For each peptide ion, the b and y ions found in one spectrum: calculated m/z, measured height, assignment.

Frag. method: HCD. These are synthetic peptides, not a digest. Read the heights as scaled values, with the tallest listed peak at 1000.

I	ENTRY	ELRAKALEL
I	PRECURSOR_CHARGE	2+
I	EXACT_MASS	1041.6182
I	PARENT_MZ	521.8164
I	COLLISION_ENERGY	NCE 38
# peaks
(132.102, 260) y1
(243.134, 1000) b2
(261.145, 80) y2
(335.206, 150) b6^2+
(374.229, 10) y3
(391.748, 150) b7^2+
(399.235, 150) b3
(400.753, 40) y7^2+
(456.269, 110) b8^2+
(457.295, 50) y8^2+
(470.272, 100) b4
(598.367, 400) b5
(644.398, 10) y6
(669.404, 640) b6
(782.488, 370) b7
(800.499, 40) y7
(911.531, 150) b8

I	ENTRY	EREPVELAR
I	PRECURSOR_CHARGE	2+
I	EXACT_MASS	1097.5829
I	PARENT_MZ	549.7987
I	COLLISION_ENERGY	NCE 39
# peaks
(175.119, 750) y1
(246.156, 110) y2
(286.151, 280) b2
(306.161, 10) b5^2+
(342.706, 140) y6^2+
(359.240, 360) y3
(370.682, 30) b6^2+
(415.194, 180) b3
(427.224, 20) b7^2+
(485.277, 570) y8^2+
(488.283, 250) y4
(512.246, 40) b4
(587.351, 160) y5
(611.315, 230) b5
(684.404, 1000) y6
(740.357, 620) b6
(813.446, 340) y7
(853.441, 170) b7
(924.479, 110) b8

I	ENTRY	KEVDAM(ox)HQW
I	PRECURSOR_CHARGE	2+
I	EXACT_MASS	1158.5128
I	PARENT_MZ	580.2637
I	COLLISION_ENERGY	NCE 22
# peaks
(478.219, 1000) b8^2+
(827.372, 333) b7
(1031.425, 167) y8

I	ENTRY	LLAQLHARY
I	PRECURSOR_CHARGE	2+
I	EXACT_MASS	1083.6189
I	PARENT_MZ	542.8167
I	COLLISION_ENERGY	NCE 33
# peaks
(182.081, 40) y1
(227.175, 400) b2
(273.643, 40) y4^2+
(298.213, 70) b3
(330.185, 50) y5^2+
(338.182, 70) y2
(394.214, 50) y6^2+
(409.219, 190) y3
(426.271, 70) b4
(429.733, 420) y7^2+
(452.280, 30) b8^2+
(486.275, 240) y8^2+
(539.355, 20) b5
(546.278, 530) y4
(659.362, 440) y5
(676.414, 20) b6
(787.421, 360) y6
(858.458, 1000) y7
(971.542, 110) y8

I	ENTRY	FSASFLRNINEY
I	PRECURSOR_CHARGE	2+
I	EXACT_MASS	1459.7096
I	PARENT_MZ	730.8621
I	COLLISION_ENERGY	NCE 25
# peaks
(182.081, 210) y1
(235.108, 430) b2
(306.145, 80) b3
(311.124, 190) y2
(393.177, 170) b4
(425.167, 330) y3
(462.240, 60) b8^2+
(518.782, 80) b9^2+
(538.251, 20) y4
(540.245, 70) b5
(575.804, 320) b10^2+
(578.293, 20) y9^2+
(613.812, 60) y10^2+
(640.325, 760) b11^2+
(652.294, 50) y5
(653.329, 70) b6
(657.328, 20) y11^2+
(808.395, 480) y6
(809.430, 360) b7
(921.479, 520) y7
(923.473, 210) b8
(1036.557, 1000) b9
(1068.547, 450) y8
(1150.600, 790) b10
(1155.579, 570) y9
(1226.616, 460) y10
(1279.643, 220) b11
(1313.648, 150) y11

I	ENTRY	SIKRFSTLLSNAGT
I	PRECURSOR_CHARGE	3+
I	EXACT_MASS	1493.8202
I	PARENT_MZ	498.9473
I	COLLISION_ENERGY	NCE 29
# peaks
(120.066, 1000) y1
(177.087, 419) y2
(201.123, 372) b2
(243.163, 23) b4^2+
(360.214, 47) b6^2+
(410.737, 93) b7^2+
(467.279, 488) b8^2+
(485.319, 23) b4
(523.821, 419) b9^2+
(567.338, 279) b10^2+
(624.359, 744) b11^2+
(632.388, 47) b5
(659.878, 349) b12^2+
(688.388, 70) b13^2+
(719.420, 70) b6
(820.468, 70) b7
(933.552, 163) b8
(1046.636, 70) b9
(1133.668, 47) b10

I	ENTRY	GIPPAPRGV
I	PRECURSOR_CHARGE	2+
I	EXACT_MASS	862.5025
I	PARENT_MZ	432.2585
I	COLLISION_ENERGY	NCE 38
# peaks
(171.113, 20) b2
(298.679, 200) y6^2+
(347.206, 100) y7^2+
(428.262, 250) y4
(499.299, 160) y5
(596.352, 1000) y6
(693.404, 150) y7

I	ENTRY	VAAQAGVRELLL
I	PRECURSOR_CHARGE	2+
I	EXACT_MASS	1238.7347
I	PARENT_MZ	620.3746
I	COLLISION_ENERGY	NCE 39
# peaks
(132.102, 160) y1
(171.113, 1000) b2
(242.150, 210) b3
(245.186, 160) y2
(370.208, 90) b4
(377.222, 10) b8^2+
(441.246, 30) b5
(441.743, 40) b9^2+
(643.414, 130) y5
(742.482, 90) y6
(753.437, 40) b8
(799.504, 650) y7
(870.541, 940) y8
(882.479, 200) b9
(995.563, 130) b10
(998.599, 270) y9
(1069.636, 390) y10
(1108.647, 30) b11
(1140.674, 190) y11